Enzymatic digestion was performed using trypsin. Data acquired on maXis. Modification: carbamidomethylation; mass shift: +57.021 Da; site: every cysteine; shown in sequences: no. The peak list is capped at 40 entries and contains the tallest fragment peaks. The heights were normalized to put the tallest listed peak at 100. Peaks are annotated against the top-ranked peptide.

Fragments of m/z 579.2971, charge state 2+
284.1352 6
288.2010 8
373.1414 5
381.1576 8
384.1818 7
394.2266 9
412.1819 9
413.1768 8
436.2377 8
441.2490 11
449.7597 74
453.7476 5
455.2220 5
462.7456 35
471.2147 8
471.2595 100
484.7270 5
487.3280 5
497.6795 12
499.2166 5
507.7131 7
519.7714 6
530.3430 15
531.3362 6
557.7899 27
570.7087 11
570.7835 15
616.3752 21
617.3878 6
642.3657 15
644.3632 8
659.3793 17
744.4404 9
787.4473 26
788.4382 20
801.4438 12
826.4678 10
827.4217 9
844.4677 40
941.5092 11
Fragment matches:
mz,ion
288.2010,y2 +IR
530.3430,y4 +AK[Carbamyl]
787.4473,y6 +EQ
394.2266,y6(2+)
844.4677,y7 +G
941.5092,y8 +P
471.2595,y8(2+)
826.4678,y7-H2O
462.7456,y8-NH3(2+)
519.7714,y9-H2O(2+)
570.7835,p-NH3(2+)
412.1819,int. PGEQ
Candidate: TDPGEQAK[Carbamyl]IR, 85% / TDPGQEAK[Carbamyl]IR, 5%
Elemental formula: C47H80N16O18 | Monoisotopic mass: 1156.5837 Da | Matched intensity: 46% | Backbone bonds with an ion: 5 of 9 | Source protein: Complement C3 (C3, Q2UVX4) | Position in protein: 477-486 | Measured neutral mass: 1156.580 Da | Residues the ladder does not order: T1-D2, E5-Q6, A7-K8, I9-R10